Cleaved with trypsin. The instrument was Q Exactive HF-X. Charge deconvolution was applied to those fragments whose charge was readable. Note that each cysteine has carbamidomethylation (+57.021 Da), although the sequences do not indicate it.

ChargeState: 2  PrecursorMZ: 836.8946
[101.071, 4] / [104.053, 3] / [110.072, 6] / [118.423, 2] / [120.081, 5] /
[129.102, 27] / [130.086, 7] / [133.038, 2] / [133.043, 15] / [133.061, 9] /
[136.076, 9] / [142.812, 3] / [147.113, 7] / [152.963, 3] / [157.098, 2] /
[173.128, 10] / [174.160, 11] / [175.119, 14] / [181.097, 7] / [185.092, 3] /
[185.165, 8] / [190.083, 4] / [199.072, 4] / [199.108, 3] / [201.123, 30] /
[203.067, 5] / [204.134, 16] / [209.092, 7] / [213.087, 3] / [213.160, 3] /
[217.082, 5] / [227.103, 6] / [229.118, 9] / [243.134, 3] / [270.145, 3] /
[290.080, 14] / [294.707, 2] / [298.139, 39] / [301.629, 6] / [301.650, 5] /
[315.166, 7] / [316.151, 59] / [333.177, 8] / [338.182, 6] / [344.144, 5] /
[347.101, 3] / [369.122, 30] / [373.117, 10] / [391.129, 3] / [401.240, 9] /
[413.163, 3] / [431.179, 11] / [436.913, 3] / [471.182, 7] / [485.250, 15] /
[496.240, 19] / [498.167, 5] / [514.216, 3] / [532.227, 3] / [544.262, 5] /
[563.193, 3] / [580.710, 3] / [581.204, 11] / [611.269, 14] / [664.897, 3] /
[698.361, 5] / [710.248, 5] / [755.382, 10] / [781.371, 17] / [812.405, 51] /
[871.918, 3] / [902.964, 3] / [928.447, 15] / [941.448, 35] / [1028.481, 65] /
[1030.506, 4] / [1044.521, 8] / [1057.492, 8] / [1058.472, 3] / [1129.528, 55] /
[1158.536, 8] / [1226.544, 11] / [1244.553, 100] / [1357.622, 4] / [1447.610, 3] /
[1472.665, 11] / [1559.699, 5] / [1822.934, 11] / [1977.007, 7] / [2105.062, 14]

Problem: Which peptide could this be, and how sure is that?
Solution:
  LSDIDTSEGGNVFYR, probability 0.99

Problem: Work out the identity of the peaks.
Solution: {"1244.553": "y11", "1028.481": "y9", "316.151": "b3", "1129.528": "y10", "812.405": "y7", "298.139": "b3-H2O", "941.448": "y8", "201.123": "b2", "485.250": "y3", "175.119": "y1", "1472.665": "y13", "1226.544": "y11-H2O", "431.179": "internal-SDID", "755.382": "y6", "173.128": "a2", "229.118": "internal-DI", "136.076": "imm Y", "338.182": "y2", "120.081": "imm F", "344.144": "internal-DID", "217.082": "internal-DT", "544.262": "b5", "203.067": "internal-SD", "1559.699": "y14", "698.361": "y5", "199.072": "internal-DT-H2O"}

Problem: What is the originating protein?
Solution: Nidogen-1 (nid1.S, A0A1L8G2K1), residues 107 to 121 (other genes whose proteins hold it: 2).